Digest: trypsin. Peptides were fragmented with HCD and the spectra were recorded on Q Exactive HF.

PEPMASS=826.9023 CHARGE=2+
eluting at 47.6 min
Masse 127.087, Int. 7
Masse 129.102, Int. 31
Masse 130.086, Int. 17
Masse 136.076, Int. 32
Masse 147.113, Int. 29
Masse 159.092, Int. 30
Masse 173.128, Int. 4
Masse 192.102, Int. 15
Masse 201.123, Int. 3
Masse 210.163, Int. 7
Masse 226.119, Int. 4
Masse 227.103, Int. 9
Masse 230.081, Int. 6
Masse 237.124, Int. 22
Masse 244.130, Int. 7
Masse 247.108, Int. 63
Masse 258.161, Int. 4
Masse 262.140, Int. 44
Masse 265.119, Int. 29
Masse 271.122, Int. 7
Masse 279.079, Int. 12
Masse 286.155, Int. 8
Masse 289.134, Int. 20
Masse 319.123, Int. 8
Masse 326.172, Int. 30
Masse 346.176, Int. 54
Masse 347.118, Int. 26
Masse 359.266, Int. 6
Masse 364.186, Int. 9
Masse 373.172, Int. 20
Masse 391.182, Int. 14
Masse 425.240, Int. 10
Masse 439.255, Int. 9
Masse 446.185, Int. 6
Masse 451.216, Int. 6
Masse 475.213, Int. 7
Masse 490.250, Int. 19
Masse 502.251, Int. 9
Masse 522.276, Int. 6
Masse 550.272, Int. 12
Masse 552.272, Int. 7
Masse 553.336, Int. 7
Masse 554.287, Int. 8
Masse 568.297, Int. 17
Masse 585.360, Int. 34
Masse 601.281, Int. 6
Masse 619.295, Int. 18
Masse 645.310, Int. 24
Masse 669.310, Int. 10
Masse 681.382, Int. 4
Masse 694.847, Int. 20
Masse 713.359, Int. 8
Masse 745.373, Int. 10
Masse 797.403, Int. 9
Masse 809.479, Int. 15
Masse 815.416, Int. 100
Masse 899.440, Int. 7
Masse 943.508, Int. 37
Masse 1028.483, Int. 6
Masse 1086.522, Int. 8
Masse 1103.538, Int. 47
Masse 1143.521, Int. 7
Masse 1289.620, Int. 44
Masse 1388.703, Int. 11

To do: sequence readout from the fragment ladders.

A neutral mass of 1651.790 Da follows from the precursor at m/z 826.9023 with charge 2+.

y series (read from the C-terminus; start 19.018, water plus a proton):
y1 147.113: +128.095 = K
y2 262.140: +115.027 = D
y3 391.182: +129.042 = E
y4 490.250: +99.068 = V
y5 619.295: +129.045 = E
y7 815.416: +196.121 = possibly P + V
y8 943.508: +128.092 = K
y9 1103.538: +160.030 = C(+57.02)
y10 1289.620: +186.082 = W
y11 1388.703: +99.083 = V
From the final y ion to the full peptide (MH+): 264.09 = possibly T + Y

b ions, from the N-terminus, starting at a proton (1.007):
b2 265.119: +264.112 = possibly T + Y
b3 364.186: +99.067 = V
b4 550.272: +186.086 = W

What the steps support is <264.112>VWC(cam)K<196.121>EVEDK; they leave the rest open.

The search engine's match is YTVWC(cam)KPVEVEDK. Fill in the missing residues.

Gap 264.112 -> YT (264.111)
Gap 196.121 -> PV (196.121)
The peptide's calculated mass is 1651.792 Da.

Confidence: high
Assignments: y1-H2O 129.102, y1-NH3 130.086, immonium Y 136.076, y1 147.113, immonium W 159.092, int TV-CO 173.128, int TV 201.123, a2 237.124, y2-H2O 244.130, b2-H2O 247.108, int VW-CO 258.161, y2 262.140, b2 265.119, int VW 286.155, int C(cam)K 289.134, int WC(cam)-CO 319.123, int PVE 326.172, b3-H2O 346.176, int WC(cam) 347.118, b3 364.186, y3-H2O 373.172, y3 391.182, int PVEV 425.240, int VWC(cam) 446.185, int WC(cam)K 475.213, y4 490.250, b4 550.272, y9++ 552.272, y5-H2O 601.281, y5 619.295, y10++ 645.310, int PVEVED 669.310, y11++ 694.847, y12++ 745.373, y7-H2O 797.403, y7 815.416, y8 943.508, y9-NH3 1086.522, y9 1103.538, y10 1289.620, y11 1388.703